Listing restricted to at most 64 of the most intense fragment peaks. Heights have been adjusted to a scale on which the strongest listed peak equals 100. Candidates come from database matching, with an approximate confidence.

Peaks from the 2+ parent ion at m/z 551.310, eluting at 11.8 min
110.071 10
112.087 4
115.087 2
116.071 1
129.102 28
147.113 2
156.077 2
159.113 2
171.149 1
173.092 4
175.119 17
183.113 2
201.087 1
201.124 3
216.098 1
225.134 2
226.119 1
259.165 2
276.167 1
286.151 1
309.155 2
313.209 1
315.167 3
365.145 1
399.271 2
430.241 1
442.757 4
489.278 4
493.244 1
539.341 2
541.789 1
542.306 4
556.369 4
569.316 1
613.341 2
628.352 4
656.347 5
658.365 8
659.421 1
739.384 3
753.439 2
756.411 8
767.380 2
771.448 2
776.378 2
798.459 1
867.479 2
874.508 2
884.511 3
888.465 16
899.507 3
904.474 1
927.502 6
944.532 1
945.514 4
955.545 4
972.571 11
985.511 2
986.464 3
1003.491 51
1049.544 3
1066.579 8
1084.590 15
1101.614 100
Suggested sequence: EAKQRSVQR
Conf.: firm, 99%
Formula: C44H80N18O15
Bond coverage: 4 of 8
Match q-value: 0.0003
Taxon: Homo sapiens
Residues whose order the peaks leave open: K3-R5, S6-Q8
Ions assigned: 112.09 [imm. R-NH3], 173.09 [a2], 175.12 [y1], 201.09 [b2], 286.15 [y2-NH3], 442.76 [y7-NH3^2+], 489.28 [y4], 542.31 [precursor-H2O^2+], 613.34 [b5], 628.35 [y5-NH3], 756.41 [y6-NH3], 884.51 [y7-NH3], 899.51 [a8], 927.50 [b8], 955.55 [y8-NH3], 972.57 [y8], 1101.61 [precursor]

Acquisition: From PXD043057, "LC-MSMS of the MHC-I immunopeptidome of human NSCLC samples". Organism: Homo sapiens. Recorded for this sample: material: lung tumor tissue; clinical group: non-small cell lung carcinoma; extract: MHC class I immunoprecipitation (W6/32), eluted peptides. The peptides went into the measurement without being digested by a protease. Spectrometer: orbitrap.